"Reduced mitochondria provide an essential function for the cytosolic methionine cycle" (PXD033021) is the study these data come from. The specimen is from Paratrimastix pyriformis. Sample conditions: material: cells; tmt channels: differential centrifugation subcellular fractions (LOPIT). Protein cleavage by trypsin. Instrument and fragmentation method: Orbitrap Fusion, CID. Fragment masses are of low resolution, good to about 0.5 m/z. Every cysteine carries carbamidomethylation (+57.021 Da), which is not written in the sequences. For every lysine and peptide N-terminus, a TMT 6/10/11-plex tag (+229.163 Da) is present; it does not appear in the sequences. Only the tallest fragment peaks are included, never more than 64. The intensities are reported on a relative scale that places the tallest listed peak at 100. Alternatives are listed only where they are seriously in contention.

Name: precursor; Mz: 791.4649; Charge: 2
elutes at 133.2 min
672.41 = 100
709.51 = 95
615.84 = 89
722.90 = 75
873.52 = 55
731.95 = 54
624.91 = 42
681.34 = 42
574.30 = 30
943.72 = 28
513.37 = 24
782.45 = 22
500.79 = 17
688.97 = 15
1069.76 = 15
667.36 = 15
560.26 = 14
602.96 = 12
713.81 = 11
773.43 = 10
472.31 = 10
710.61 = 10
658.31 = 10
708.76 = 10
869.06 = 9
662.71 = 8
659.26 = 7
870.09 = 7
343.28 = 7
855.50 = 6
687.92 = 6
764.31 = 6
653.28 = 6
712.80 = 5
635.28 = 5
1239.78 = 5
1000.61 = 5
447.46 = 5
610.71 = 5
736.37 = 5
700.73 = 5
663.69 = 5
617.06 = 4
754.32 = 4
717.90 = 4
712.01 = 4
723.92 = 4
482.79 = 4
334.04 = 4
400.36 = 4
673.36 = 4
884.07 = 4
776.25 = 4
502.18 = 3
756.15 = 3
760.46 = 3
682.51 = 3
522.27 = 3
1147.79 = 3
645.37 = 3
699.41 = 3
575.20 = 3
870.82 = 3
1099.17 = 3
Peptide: LGLPVPHGFTITT - about even; else IGLPVPHGFTITT - about even
Ion assignments, assuming the first: 873.52 is y8+, 1069.76 is y10+, 1239.78 is y12+, 343.28 is b1+, 400.36 is b2+, 513.37 is b3+, 709.51 is b5+, 943.72 is b7+, 472.31 is b7++, 1000.61 is b8+, 500.79 is b8++, 1147.79 is b9+, 624.91 is b10++, 731.95 is b12++, 855.50 is y8-H2O+, 782.45 is prec-H2O++, 710.61 is b5+ isotope